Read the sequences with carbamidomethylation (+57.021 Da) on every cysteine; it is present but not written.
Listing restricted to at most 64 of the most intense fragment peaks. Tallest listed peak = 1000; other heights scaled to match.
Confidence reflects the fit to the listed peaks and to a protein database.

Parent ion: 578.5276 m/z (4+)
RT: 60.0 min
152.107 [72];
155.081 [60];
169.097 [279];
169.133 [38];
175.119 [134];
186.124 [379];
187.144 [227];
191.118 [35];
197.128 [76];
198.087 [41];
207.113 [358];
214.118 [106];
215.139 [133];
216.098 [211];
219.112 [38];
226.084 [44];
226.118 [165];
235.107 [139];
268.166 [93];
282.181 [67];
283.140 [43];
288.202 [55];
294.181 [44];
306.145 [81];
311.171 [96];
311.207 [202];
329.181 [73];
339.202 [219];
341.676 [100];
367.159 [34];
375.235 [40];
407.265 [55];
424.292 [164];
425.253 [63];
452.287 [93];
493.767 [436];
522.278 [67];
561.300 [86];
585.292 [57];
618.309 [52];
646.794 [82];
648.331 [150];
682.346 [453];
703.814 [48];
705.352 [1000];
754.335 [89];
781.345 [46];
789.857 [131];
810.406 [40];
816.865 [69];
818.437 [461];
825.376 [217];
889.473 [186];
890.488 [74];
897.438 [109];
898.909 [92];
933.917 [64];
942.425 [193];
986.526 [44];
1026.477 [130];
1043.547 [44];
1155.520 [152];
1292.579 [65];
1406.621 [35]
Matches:
- LTNVSFAATNHEESQPCHLR [0.99]
Modifications: only the fixed ones; Monoisotopic mass: 2310.0811 Da; Intensity explained: 35%; Bond coverage: 17 of 19; Source protein: Electron transfer flavoprotein-ubiquinone oxidoreductase (SPO0316, Q5LXA0); Taxon: Ruegeria pomeroyi
Peak annotations:
| m/z | ion |
|---|---|
| 175.12 | y1 |
| 187.14 | a2 |
| 197.13 | b2-H2O |
| 215.14 | b2 |
| 288.20 | y2 |
| 306.15 | internal SFA |
| 311.17 | b3-H2O |
| 329.18 | b3 |
| 341.68 | y5²⁺ |
| 585.29 | y4 |
| 646.79 | y10²⁺ |
| 682.35 | y5 |
| 703.81 | y11²⁺ |
| 754.34 | y12²⁺ |
| 781.35 | y13-NH3²⁺ |
| 789.86 | y13²⁺ |
| 810.41 | y6 |
| 816.87 | y14-NH3²⁺ |
| 825.38 | y14²⁺ |
| 897.44 | y7 |
| 898.91 | y15²⁺ |
| 933.92 | y16-NH3²⁺ |
| 942.43 | y16²⁺ |
| 1026.48 | y8 |
| 1155.52 | y9 |
| 1292.58 | y10 |
| 1406.62 | y11 |
Likely also present: LGPALGSGEVTR [z=2] - b3 268.17, b4 339.20, y3 375.24, b5 452.29, y5 561.30, y6 648.33, y7 705.35, y8 818.44, y9 889.47, y10 986.53, y11 1043.55

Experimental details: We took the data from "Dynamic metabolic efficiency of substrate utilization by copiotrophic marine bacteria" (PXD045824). The study's record names Alteromonas macleodii and Ruegeria pomeroyi DSS-3. Experimental condition: strain: DSS-3; material: cells; medium: glucose + acetate. Protease for the digest: trypsin. Run on Orbitrap Fusion.